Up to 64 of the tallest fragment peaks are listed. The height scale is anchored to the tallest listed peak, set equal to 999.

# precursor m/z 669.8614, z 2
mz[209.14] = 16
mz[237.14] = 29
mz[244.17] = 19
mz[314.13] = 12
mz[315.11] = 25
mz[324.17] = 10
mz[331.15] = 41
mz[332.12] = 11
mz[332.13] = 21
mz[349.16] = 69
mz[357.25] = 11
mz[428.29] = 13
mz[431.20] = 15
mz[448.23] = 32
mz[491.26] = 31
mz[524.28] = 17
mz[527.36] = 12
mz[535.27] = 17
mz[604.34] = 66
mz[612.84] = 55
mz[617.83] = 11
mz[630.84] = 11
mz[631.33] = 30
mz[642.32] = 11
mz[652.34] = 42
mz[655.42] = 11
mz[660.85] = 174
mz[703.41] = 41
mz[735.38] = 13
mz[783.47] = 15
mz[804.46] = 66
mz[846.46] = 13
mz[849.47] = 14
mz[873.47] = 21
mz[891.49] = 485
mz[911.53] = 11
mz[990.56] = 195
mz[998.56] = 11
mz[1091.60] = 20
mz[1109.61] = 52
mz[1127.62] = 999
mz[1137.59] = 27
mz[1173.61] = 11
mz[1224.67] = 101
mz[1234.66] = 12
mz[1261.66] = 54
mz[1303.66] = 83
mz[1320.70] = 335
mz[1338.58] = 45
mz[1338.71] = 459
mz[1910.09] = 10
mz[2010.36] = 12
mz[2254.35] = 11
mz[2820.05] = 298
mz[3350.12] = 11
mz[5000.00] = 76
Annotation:
491.26 y5
604.34 y6
703.41 y7
804.46 y8
891.49 y9
990.56 y10
1127.62 y11
1224.67 y12
612.84 y12++
349.16 b3
448.23 b4
535.27 b5
735.38 b7
873.47 y9-H2O
1109.61 y11-H2O
331.15 b3-H2O
332.13 b3-NH3
431.20 b4-NH3
660.85 parent-H2O++
1338.71 parent
209.14 int. HV-CO
237.14 int. HV
324.17 int. HVS
Putative peptide: NPHVSTVITGASR
Est. probability: 0.99
Runners-up: nothing close
Precursor error: +2.3 ppm | Share of listed intensity explained: 70% | Stretches of unproven order: T9-R13

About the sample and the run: Organism: Adineta vaga. Recorded for this sample: material: whole animal soluble protein extract. Protease for the digest: trypsin. What were the spectra measured on? timsTOF Pro.